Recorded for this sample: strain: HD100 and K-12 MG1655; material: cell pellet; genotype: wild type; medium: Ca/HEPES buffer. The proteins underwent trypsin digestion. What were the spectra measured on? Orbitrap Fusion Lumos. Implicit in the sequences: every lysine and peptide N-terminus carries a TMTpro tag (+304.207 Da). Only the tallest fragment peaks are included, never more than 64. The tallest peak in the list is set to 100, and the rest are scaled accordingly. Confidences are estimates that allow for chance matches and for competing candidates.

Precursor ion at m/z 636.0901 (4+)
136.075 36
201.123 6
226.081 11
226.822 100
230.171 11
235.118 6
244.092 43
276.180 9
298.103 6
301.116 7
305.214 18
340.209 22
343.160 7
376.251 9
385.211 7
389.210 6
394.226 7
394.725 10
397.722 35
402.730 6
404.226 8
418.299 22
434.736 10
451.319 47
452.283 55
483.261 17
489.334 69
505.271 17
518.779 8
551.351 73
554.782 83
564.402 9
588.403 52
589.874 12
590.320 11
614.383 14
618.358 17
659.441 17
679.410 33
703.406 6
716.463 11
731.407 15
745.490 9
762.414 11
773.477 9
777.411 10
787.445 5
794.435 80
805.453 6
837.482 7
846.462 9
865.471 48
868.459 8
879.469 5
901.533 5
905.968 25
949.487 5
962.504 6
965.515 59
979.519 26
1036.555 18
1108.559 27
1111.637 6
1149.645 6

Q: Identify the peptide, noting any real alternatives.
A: IAVAGGQENM(+15.99)TLAPHLLENSR
Match confidence: very strong, 99%
Not ruled out: none

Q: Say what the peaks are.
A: 305.214 -> whole tag, 418.299 -> b1+, 434.736 -> y7++, 483.261 -> y8++, 489.334 -> b2+, 518.779 -> y9++, 588.403 -> b3+, 659.441 -> b4+, 716.463 -> b5+, 731.407 -> y6+, 745.490 -> a6+, 773.477 -> b6+, 868.459 -> y7+, 901.533 -> b7+, 905.968 -> b15++, 962.504 -> b16++, 965.515 -> y8+, 1036.555 -> y9+, 1149.645 -> y10+

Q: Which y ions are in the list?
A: y6, y7, y8, y9 and y10.

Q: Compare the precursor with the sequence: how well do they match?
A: The calculated m/z comes out at 636.0908, for an error of -1.1 ppm.

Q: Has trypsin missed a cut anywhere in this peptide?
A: There are none.

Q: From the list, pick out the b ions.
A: b1, b2, b3, b4, b5, b6, b7, b15 and b16.